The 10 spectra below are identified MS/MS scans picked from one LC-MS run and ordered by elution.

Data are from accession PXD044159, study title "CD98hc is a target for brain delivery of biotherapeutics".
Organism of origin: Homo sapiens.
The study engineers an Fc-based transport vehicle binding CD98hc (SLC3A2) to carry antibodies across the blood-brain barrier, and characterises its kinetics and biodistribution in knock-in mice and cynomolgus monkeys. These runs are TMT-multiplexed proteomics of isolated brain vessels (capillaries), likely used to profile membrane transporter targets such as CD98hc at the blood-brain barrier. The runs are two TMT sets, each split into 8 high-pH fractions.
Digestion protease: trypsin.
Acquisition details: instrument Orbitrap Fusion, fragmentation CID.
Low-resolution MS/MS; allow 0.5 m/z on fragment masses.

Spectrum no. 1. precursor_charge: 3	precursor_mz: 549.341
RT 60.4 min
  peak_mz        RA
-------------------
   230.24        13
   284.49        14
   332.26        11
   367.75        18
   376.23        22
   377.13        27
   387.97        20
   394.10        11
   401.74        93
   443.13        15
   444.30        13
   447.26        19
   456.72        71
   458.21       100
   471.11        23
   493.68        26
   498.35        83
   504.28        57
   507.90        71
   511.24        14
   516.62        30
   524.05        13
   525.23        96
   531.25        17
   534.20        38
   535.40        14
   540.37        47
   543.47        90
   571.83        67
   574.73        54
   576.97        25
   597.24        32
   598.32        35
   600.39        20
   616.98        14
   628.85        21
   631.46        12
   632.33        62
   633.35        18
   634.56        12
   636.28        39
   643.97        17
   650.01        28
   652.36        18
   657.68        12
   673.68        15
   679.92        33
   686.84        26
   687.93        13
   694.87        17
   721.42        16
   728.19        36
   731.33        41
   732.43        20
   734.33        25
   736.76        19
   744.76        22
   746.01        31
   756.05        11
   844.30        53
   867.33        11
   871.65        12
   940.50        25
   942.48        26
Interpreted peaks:
ion	m/z
y1	376.23
y2	447.26
y3	504.28
y4	632.33
y5	731.33
y6	844.30
b2	471.11
b5(2+)	401.74
b6(2+)	458.21
b7(2+)	507.90
b8(2+)	571.83
b9(2+)	600.39
b10(2+)	636.28
precursor-H2O(3+)	543.47
y4+i	633.35
y5+i	732.43
Peptide matches:
  (tmt)-QLPPHLVQGAK(tmt) 0.98
Explained intensity: 40%; Protein's organism: Homo sapiens

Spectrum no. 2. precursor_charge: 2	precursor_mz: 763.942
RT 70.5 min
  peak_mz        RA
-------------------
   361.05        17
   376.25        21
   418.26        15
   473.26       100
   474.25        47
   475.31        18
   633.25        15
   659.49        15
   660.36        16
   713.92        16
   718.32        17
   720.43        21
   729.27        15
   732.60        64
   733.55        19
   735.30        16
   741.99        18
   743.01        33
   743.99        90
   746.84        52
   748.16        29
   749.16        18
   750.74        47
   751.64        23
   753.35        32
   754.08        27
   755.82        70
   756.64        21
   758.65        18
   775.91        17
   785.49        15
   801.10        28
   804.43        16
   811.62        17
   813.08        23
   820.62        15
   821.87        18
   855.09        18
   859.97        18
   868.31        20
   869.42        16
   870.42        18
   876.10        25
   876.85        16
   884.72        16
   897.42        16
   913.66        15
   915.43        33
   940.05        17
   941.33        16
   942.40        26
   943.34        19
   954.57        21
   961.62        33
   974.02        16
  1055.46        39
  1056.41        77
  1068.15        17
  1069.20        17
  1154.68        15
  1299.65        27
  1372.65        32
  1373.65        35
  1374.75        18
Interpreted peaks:
ion	m/z
y1	376.25
y2	473.26
y6	811.62
y7	868.31
b1	361.05
b2	418.26
b5	659.49
b8	870.42
b9	941.33
precursor-NH3(2+)	755.82
Peptide matches:
  (tmt)-MGPGSGPGALPK(tmt) 0.90
Explained intensity: 18%; Protein's organism: Homo sapiens

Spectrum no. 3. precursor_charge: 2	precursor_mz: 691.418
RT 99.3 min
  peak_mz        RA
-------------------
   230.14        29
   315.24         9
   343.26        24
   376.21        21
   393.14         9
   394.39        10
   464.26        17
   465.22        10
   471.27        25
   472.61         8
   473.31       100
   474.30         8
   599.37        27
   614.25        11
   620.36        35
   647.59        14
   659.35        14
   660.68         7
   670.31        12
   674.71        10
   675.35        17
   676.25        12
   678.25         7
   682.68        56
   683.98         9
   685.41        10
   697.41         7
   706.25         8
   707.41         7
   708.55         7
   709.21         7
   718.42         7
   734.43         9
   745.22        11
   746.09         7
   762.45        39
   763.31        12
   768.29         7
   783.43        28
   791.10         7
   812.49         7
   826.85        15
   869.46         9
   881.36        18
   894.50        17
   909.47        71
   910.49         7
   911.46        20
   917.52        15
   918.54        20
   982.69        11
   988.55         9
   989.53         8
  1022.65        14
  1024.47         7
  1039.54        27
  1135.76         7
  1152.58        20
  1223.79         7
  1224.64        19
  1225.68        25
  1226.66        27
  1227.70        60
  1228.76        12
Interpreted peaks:
ion	m/z
y1	376.21
y2	473.31
y3	620.36
y4	783.43
y5	911.46
y6	1039.54
b1	343.26
b2	471.27
b3	599.37
b4	762.45
b5	909.47
y5-NH3	894.50
b6-H2O	988.55
a1	315.24
a4	734.43
precursor-H2O(2+)	682.68
y2+i	474.30
b4+i	763.31
b5+i	910.49
Peptide matches:
  (tmt)-LQQYFPK(tmt) 0.99
Explained intensity: 48%; Protein's organism: Homo sapiens

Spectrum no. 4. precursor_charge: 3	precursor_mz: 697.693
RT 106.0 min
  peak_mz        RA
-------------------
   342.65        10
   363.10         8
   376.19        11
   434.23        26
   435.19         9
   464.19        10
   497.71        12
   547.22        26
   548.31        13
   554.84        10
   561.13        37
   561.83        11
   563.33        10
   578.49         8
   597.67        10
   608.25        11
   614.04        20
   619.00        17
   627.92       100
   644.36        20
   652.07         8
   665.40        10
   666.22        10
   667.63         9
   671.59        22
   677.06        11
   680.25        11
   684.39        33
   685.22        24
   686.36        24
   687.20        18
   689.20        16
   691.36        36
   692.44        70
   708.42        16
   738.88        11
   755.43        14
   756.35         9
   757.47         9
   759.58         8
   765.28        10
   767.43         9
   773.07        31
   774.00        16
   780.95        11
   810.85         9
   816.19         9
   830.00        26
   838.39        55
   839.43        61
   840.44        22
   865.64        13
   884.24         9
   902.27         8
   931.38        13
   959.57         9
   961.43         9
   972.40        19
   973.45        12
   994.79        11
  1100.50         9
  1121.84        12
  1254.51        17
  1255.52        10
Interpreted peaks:
ion	m/z
y3	363.10
y4	434.23
y5	547.22
y6	684.39
y7	755.43
b2	464.19
b3	563.33
b4	691.36
b5	838.39
b8(2+)	561.13
b12(2+)	773.07
y4+i	435.19
y5+i	548.31
Peptide matches:
  (tmt)-SFVQFPNASEAHLAMGR 0.99
Explained intensity: 27%; Protein's organism: Homo sapiens

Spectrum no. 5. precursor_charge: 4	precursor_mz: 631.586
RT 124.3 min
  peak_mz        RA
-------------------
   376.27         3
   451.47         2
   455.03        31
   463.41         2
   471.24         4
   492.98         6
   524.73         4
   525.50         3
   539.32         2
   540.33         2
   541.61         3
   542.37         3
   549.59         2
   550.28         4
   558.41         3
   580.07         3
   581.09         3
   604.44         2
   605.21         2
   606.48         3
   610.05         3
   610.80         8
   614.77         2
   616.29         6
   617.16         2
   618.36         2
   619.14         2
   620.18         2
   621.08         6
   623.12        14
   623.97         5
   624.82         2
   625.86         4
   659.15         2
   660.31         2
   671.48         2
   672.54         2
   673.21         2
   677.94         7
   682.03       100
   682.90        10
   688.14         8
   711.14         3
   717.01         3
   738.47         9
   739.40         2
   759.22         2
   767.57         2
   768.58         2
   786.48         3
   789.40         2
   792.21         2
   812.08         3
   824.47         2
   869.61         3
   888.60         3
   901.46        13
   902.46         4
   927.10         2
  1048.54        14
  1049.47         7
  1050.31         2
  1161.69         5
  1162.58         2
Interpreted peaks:
ion	m/z
y6	606.48
y13(2+)	682.03
y13(3+)	455.03
y14(2+)	738.47
y15(2+)	812.08
y16(2+)	869.61
b3	471.24
b4	558.41
b6	786.48
b7	901.46
b8	1048.54
b9	1161.69
b4-H2O	540.33
b7+i	902.46
b8+i	1049.47
b9+i	1162.58
Peptide matches:
  (tmt)-AGLSLDDFIPGHLQSHIGSSSR 0.90
Explained intensity: 55%; Protein's organism: Homo sapiens

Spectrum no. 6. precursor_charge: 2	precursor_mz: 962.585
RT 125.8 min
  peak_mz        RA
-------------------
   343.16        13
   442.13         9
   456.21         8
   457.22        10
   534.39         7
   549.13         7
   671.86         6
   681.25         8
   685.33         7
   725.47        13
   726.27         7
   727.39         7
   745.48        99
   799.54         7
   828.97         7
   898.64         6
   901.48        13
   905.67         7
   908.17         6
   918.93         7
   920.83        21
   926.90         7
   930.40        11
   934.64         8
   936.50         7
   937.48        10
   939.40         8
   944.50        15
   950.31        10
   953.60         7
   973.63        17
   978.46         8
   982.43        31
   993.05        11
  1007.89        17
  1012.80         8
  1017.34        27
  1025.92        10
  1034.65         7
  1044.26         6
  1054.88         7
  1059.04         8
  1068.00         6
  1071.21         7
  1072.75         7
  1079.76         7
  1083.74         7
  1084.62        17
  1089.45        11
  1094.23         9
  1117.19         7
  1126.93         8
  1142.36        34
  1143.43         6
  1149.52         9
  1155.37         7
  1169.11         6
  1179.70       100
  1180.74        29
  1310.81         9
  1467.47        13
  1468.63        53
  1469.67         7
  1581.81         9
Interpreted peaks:
ion	m/z
y3	534.39
y5	745.48
y11	1468.63
y12	1581.81
b1	343.16
b2	456.21
b8	1179.70
y7-H2O	939.40
precursor-H2O(2+)	953.60
b8+i	1180.74
y11+i	1469.67
Peptide matches:
  (tmt)-ILELLRPDPNTGK(tmt) 0.90
Explained intensity: 38%; Protein's organism: Homo sapiens

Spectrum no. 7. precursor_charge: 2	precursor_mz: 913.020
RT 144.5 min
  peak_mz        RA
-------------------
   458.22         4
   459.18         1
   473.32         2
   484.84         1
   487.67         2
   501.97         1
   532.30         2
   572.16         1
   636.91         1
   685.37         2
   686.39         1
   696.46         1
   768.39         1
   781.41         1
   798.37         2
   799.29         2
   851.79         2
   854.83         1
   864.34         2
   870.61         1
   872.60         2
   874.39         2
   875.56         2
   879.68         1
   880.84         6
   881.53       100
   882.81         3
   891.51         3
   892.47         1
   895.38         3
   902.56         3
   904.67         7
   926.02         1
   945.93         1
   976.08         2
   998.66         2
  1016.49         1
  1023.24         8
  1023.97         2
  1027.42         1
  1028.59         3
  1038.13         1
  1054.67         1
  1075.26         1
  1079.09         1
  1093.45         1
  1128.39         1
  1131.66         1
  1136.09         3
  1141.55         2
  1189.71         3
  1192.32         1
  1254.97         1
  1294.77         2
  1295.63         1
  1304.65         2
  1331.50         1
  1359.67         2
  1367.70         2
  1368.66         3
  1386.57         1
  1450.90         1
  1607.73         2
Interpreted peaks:
ion	m/z
b5	798.37
Peptide matches:
  (tmt)-LDNLLNM(ox)AYGVK(tmt) 0.90
Explained intensity: 1%

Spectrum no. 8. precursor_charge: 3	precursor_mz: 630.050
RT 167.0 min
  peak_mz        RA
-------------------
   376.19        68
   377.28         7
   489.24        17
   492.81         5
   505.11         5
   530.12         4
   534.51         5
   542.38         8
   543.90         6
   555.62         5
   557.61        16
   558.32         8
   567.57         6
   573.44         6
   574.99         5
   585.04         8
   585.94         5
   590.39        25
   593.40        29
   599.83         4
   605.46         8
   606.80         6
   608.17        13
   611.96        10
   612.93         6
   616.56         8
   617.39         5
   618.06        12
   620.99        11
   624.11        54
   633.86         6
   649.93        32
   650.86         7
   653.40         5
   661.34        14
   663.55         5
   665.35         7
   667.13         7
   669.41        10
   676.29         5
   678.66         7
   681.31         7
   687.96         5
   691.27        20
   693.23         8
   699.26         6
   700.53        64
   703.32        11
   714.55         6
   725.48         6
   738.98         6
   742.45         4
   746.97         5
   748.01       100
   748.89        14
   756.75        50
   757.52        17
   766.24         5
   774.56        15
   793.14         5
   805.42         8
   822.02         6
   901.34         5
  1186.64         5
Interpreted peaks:
ion	m/z
y1	376.19
y2	489.24
y3	590.39
y4	703.32
y5	774.56
b6	901.34
b8(2+)	557.61
b9(2+)	593.40
b10(2+)	649.93
b11(2+)	700.53
b12(2+)	756.75
b11-H2O(2+)	691.27
b12-H2O(2+)	748.01
precursor-H2O(3+)	624.11
y1+i	377.28
Peptide matches:
  (tmt)-GLLLDC(cam)NVALTLK(tmt) 0.99
Explained intensity: 60%; Protein's organism: Homo sapiens

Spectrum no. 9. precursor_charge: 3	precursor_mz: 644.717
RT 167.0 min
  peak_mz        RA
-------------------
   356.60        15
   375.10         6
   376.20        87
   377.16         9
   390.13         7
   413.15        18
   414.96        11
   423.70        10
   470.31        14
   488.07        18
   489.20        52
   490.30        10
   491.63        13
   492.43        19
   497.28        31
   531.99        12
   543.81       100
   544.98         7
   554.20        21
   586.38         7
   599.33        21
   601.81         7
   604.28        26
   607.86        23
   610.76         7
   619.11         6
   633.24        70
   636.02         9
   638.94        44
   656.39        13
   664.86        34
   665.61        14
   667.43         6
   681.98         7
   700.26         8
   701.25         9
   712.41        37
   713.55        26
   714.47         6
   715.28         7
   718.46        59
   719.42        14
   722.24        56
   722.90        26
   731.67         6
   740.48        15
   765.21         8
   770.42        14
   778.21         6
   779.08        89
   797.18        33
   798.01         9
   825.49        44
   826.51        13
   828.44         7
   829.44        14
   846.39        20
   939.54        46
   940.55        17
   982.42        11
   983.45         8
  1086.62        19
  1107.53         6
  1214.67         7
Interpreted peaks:
ion	m/z
y1	376.20
y2	489.20
y3	604.28
y4	718.46
y5	846.39
y5(2+)	423.70
y6(2+)	497.28
y7	1107.53
y7(2+)	554.20
y8(2+)	610.76
y9(2+)	667.43
y10(2+)	731.67
b3	599.33
b4	712.41
b5	825.49
b6	939.54
b6(2+)	470.31
b7	1086.62
b7(2+)	543.81
b8	1214.67
b8(2+)	607.86
b9(2+)	664.86
b10(2+)	722.24
b11(2+)	779.08
y3-H2O	586.38
y5-H2O	828.44
y5-NH3	829.44
y8-H2O(2+)	601.81
precursor-H2O(3+)	638.94
y1+i	377.16
y2+i	490.30
y4+i	719.42
b5+i	826.51
b6+i	940.55
Peptide matches:
  (tmt)-LQQILNFQNDLK(tmt) 0.99
Explained intensity: 69%; Protein's organism: Homo sapiens

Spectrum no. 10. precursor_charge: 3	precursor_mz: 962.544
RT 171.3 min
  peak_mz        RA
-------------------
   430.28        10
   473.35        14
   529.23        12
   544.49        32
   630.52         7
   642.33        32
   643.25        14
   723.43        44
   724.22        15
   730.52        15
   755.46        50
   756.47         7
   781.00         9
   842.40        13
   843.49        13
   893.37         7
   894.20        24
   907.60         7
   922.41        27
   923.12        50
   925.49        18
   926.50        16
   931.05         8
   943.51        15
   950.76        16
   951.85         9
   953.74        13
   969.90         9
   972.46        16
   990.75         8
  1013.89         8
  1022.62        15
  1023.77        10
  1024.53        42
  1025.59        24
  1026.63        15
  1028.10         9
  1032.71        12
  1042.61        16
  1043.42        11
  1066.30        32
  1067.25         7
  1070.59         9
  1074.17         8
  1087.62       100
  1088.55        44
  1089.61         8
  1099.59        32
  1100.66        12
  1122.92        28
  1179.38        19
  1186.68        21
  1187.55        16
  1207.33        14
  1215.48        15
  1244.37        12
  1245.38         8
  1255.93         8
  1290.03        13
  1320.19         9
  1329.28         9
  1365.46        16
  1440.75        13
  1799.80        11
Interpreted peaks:
ion	m/z
y2	473.35
y4	730.52
y5	843.49
y6	990.75
y7	1087.62
y7(2+)	544.49
y8	1186.68
y10(2+)	723.43
y11(2+)	781.00
y13(2+)	894.20
y14(2+)	922.41
y15(2+)	972.46
y16(2+)	1022.62
y17(2+)	1066.30
y18(2+)	1122.92
y19(2+)	1179.38
b2	430.28
b3	529.23
b4	642.33
b5	755.46
b6	842.40
b7	943.51
b8	1042.61
b9	1099.59
b12	1440.75
b20(2+)	1207.33
b21(2+)	1255.93
y7-NH3	1070.59
b7-H2O	925.49
b8-H2O	1024.53
b4+i	643.25
b5+i	756.47
b8-H2O+i	1025.59
b8+i	1043.42
y7+i	1088.55
b9+i	1100.66
y8+i	1187.55
Peptide matches:
  (tmt)-AEVLISTVGPEDC(cam)VVPFLTRPK(tmt) 0.99
Explained intensity: 72%; Protein's organism: Homo sapiens